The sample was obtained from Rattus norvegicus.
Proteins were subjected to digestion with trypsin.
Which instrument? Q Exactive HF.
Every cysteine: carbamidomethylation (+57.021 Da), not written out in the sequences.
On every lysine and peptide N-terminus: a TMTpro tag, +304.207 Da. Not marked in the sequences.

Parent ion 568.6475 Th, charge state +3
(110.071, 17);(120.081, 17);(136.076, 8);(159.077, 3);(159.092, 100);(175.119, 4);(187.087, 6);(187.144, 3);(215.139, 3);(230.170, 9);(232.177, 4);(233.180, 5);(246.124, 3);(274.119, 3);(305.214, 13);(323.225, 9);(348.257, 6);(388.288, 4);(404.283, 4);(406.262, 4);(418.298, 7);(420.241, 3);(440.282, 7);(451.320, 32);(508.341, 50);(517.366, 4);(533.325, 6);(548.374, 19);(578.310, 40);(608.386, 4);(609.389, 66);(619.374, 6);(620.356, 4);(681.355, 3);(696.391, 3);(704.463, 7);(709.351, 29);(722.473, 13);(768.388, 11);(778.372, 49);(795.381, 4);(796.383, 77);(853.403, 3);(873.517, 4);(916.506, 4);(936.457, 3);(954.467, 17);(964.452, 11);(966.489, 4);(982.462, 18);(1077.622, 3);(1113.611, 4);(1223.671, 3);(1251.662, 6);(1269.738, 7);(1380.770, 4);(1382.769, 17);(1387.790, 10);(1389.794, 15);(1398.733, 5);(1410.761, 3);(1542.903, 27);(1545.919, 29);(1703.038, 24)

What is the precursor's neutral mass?
Multiplying (m/z − 1.00728) by 3 gives a neutral mass of 1702.921 Da.

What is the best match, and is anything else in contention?
TGDMSWLTGK [99%]

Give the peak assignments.
y1 +K at 451.320; y2 +G at 508.341; y3 +T at 609.389; y4 +L at 722.473; b1 +T at 406.262; b3 +GD at 578.310; b4 +M at 709.351; b5 +S at 796.383; b6 +W at 982.462; y4-H2O at 704.463; b5-H2O at 778.372; b6-H2O at 964.452; a4 at 681.355; a5 at 768.388; a6 at 954.467; int. TG at 159.077; int. LT-CO at 187.144; int. LT at 215.139; int. SW-CO at 246.124; int. SW at 274.119; immonium W at 159.092; intact tag at 305.214

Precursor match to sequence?
The error is -0.2 ppm, given a calculated m/z of 568.6476.

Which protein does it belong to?
Apoptosis-inducing factor 3 (Aifm3, D3ZF03), residues 593 to 602.